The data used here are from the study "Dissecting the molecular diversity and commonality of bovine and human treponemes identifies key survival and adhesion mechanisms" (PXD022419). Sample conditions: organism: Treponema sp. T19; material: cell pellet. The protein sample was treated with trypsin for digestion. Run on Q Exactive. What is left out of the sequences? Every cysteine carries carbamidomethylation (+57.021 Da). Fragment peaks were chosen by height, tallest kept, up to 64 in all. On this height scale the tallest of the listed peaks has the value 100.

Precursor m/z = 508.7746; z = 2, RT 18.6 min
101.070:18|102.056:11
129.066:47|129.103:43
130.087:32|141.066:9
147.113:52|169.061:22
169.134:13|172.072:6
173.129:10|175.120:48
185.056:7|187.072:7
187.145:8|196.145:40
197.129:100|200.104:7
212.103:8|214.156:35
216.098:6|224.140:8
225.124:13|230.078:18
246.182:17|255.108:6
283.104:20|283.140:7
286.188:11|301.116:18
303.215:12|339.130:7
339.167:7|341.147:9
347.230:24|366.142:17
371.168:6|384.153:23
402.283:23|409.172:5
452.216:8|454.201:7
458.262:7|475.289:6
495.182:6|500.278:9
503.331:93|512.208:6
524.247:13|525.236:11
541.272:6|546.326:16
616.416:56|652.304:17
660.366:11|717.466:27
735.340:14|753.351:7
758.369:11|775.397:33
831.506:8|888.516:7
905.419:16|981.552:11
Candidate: QIDNAQTVK (confident, 99%)
Mods: none | Molecular formula: C42H73N13O16 | Theoretical neutral mass: 1015.5298 Da | Matched intensity: 32% | Bonds covered: 7 of 8 | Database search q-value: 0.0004 | Protein match: Hydrophobe/amphiphile efflux-1 (HAE1) family RND transporter (HMPREF9195_01096, A0AA87NSD7) | Protein positions: 17-25 | Neutral mass: 1015.535 Da
Peak assignments: 147.113 y1; 129.103 y1-H2O; 214.156 a2; 775.397 y7; 130.087 y1-NH3; 347.230 y3; 101.070 a1; 652.304 b6-H2O; 246.182 y2; 546.326 y5; 524.247 b5-H2O; 225.124 b2-NH3; 660.366 y6; 758.369 y7-NH3; 525.236 b5-NH3; 224.140 b2-H2O; 458.262 y4-NH3; 753.351 b7-H2O; 339.167 b3-H2O; 475.289 y4
Likely interfering peptide: EGNTLTVKR, charge 2, m/z 509.29; its peaks: 175.120 y1; 187.072 b2; 301.116 b3; 303.215 y2; 402.283 y3; 503.331 y4; 616.416 y5; 717.466 y6; 831.506 y7